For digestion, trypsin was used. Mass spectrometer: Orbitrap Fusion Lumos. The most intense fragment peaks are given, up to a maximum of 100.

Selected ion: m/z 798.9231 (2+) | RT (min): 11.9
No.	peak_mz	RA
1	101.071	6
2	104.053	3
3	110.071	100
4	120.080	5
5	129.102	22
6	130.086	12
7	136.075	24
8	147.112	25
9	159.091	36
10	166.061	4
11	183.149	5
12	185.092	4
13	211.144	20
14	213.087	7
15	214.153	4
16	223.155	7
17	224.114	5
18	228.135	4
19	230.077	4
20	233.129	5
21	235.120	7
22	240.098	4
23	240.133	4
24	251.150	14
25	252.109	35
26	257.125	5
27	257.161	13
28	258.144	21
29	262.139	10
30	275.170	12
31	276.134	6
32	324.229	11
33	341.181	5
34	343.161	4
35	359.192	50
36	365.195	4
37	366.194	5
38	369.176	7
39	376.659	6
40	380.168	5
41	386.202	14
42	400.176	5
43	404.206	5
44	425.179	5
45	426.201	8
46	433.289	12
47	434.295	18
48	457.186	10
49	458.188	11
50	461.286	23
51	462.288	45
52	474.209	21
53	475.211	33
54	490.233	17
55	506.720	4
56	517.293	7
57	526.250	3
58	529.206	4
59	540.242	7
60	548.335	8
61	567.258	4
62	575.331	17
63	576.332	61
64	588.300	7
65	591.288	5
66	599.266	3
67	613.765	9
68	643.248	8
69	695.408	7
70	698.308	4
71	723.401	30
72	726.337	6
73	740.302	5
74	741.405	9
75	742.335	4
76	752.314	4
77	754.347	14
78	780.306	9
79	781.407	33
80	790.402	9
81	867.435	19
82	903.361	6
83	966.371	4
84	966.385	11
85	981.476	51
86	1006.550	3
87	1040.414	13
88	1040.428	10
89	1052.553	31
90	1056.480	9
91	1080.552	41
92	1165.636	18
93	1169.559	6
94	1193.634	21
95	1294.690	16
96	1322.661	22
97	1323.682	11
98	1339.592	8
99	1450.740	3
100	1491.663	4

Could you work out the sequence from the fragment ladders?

The precursor appears at m/z 798.9231 with charge 2+; its neutral mass is 1595.832 Da.

y ladder, read from the C-terminal end, beginning with water plus a proton (19.018):
y1 147.112: +128.094 = K
y2 275.170: +128.058 = Q
y3 404.206: +129.036 = E
y4 517.293: +113.087 = L/I
y(n) 1006.550: +489.257 = an unassigned stretch
From the final y ion to the full peptide (MH+): 590.29 = an unassigned stretch

b ions in order from the N-terminus, measured from a proton (1.007):
b(n) 591.288: +590.281 = an unassigned stretch
b(n) 754.347: +163.059 = Y
b(n) 867.435: +113.088 = L/I
b(n) 981.476: +114.041 = N
b(n) 1080.552: +99.076 = V
b(n) 1193.634: +113.082 = L/I
b(n) 1322.661: +129.027 = E
b(n) 1450.740: +128.079 = Q
The last b ion falls 128.09 short of MH+ minus water, which corresponds to K

The steps fix [gap 590.281]YLNVLEQK, where a mass stands for residues that they leave open. Read L as L or I.

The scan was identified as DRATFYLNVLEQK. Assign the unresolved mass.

Gap 590.281 -> DRATF (590.281)
Peptide mass: 1595.831 Da (calculated).

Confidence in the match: 99%
Explained peaks: {"imm(Q)": 101.071, "imm(F)": 120.080, "y1-H2O": 129.102, "y1-NH3": 130.086, "imm(Y)": 136.075, "y1": 147.112, "y2-H2O": 257.161, "y2-NH3": 258.144, "y2": 275.170, "y3-H2O": 386.202, "y3": 404.206, "y4": 517.293, "b5": 591.288, "y12 2+": 741.405, "b6": 754.347, "p-NH3 2+": 790.402, "b7": 867.435, "b8": 981.476, "y8": 1006.550, "a9": 1052.553, "b9": 1080.552, "a10": 1165.636, "b10": 1193.634, "b11": 1322.661, "b12": 1450.740}